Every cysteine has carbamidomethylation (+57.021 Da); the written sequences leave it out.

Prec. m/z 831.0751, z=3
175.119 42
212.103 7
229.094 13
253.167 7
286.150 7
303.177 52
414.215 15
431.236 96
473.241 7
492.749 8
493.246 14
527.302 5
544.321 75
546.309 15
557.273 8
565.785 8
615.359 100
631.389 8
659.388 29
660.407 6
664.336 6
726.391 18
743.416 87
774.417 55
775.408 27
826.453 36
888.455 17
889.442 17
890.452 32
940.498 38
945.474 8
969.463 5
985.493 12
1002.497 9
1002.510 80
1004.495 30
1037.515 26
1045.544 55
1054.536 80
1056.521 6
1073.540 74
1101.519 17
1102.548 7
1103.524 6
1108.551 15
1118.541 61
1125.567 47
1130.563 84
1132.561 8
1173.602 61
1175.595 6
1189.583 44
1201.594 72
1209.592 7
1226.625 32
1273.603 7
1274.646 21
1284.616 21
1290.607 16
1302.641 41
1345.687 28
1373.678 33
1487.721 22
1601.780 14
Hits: {"LREFIDNGGAGATANNM[Oxidation]QALQQR": 0.99}
Mods: oxidation on M17 | Monoisotopic mass: 2490.2034 Da | Bond coverage: 19 of 22 | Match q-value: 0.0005 | Precursor neutral mass: 2490.203 Da
Fragment annotation:
175.119 42 y1
212.103 7 unknown
229.094 13 internal-NN
253.167 7 b2-NH3
286.150 7 y2-NH3
303.177 52 y2
414.215 15 y3-NH3
431.236 96 y3
473.241 7 b8²⁺
492.749 8 b9-H2O²⁺
493.246 14 b9-NH3²⁺
527.302 5 y4-NH3
544.321 75 y4
546.309 15 b4
557.273 8 b11-NH3²⁺
565.785 8 b11²⁺
615.359 100 y5
631.389 8 a5
659.388 29 b5
660.407 6 unknown
664.336 6 unknown
726.391 18 y6-NH3
743.416 87 y6
774.417 55 b6
775.408 27 unknown
826.453 36 y7-CH4SO
888.455 17 b7
889.442 17 unknown
890.452 32 y7
940.498 38 y8-CH4SO
945.474 8 b8
969.463 5 unknown
985.493 12 unknown
1002.497 9 b9
1002.510 80 unknown
1004.495 30 y8
1037.515 26 unknown
1045.544 55 a10
1054.536 80 y9-CH4SO
1056.521 6 b10-NH3
1073.540 74 b10
1101.519 17 y9-NH3
1102.548 7 unknown
1103.524 6 unknown
1108.551 15 unknown
1118.541 61 y9
1125.567 47 unknown
1130.563 84 b11
1132.561 8 unknown
1173.602 61 a12
1175.595 6 unknown
1189.583 44 y10
1201.594 72 b12
1209.592 7 unknown
1226.625 32 y11-CH4SO
1273.603 7 y11-NH3
1274.646 21 a13
1284.616 21 b13-H2O
1290.607 16 y11
1302.641 41 b13
1345.687 28 a14
1373.678 33 b14
1487.721 22 b15
1601.780 14 b16

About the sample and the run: The study covers Spodoptera frugiperda and Trichoplusia ni. Recorded for this sample: strain: High Five; material: cells; extract: tryptic peptides, high pH reversed-phase prefractionated; method: MaxQuant Andromeda peak list, HCD FTMS. Protease used: trypsin. Fragment peaks have been charge-reduced to 1+ wherever their charge could be determined.